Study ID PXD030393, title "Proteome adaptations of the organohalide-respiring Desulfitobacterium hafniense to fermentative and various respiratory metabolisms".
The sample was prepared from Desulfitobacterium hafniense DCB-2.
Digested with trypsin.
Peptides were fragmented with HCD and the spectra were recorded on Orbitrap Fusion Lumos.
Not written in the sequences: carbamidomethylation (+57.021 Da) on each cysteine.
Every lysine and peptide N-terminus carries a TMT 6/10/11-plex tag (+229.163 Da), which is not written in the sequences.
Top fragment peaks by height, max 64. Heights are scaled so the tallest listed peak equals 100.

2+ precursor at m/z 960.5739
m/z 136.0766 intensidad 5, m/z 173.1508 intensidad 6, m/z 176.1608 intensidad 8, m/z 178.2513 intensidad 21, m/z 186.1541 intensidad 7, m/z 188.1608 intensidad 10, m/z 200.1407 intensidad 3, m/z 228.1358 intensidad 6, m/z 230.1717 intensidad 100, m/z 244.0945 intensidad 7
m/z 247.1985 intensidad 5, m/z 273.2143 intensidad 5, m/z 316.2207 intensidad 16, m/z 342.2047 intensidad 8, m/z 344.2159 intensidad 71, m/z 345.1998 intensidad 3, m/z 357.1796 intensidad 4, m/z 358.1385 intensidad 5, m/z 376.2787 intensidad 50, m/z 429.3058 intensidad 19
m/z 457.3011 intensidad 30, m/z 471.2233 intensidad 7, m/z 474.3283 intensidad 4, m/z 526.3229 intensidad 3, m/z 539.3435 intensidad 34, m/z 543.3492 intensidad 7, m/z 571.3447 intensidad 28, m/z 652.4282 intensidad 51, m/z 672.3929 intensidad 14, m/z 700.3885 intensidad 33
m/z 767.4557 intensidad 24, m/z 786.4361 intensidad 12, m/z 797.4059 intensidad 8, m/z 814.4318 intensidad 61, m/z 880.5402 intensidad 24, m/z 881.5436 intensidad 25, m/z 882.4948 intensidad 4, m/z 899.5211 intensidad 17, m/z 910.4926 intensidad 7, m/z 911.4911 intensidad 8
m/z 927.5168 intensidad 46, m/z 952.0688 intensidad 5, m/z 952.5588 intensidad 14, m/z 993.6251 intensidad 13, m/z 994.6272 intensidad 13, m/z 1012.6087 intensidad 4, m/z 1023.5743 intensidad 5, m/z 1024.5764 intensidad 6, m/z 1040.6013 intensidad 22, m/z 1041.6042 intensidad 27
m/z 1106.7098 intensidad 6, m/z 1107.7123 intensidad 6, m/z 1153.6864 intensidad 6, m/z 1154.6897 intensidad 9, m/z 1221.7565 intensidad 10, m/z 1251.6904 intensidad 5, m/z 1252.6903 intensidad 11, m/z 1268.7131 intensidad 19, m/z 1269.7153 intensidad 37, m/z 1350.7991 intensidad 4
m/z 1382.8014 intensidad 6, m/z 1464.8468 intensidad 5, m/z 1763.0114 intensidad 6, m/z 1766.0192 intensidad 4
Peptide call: NLNENLILDLYK, probability 99%
PTMs: only the fixed ones
Elemental formula: C82[13C]8H148N18[15N]2O25
Monoisotopic mass: 1919.1134 Da
Matched intensity: 83%
Backbone bonds with an ion: 11 of 11
Protein match: TyrR-like helix-turn-helix domain-containing protein (Dhaf_2714, B8FWC8)
Species: Desulfitobacterium hafniense
Observed mass: 1919.133 Da
Residues the ladder does not order: none
Fragment assignments: 136.0766 = Imm-Y, 200.1407 = int. LN-CO, 228.1358 = int. LN, 230.1717 = whole tag, 244.0945 = int. NE, 316.2207 = a1, 342.2047 = int. ILD, 344.2159 = b1, 357.1796 = int. LNE, 358.1385 = int. NEN, 376.2787 = y1, 429.3058 = a2, 457.3011 = b2, 471.2233 = int. LNEN, 539.3435 = y2, 543.3492 = a3, 571.3447 = b3, 652.4282 = y3, 672.3929 = a4, 700.3885 = b4, 767.4557 = y4, 786.4361 = a5, 797.4059 = b5-NH3, 814.4318 = b5, 880.5402 = y5, 881.5436 = y5 isotope, 899.5211 = a6, 910.4926 = b6-NH3, 911.4911 = b6-NH3 isotope, 927.5168 = b6, 993.6251 = y6, 994.6272 = y6 isotope, 1012.6087 = a7, 1023.5743 = b7-NH3, 1024.5764 = b7-NH3 isotope, 1040.6013 = b7, 1041.6042 = b7 isotope, 1106.7098 = y7, 1107.7123 = y7 isotope, 1153.6864 = b8, 1154.6897 = b8 isotope, 1251.6904 = b9-NH3, 1268.7131 = b9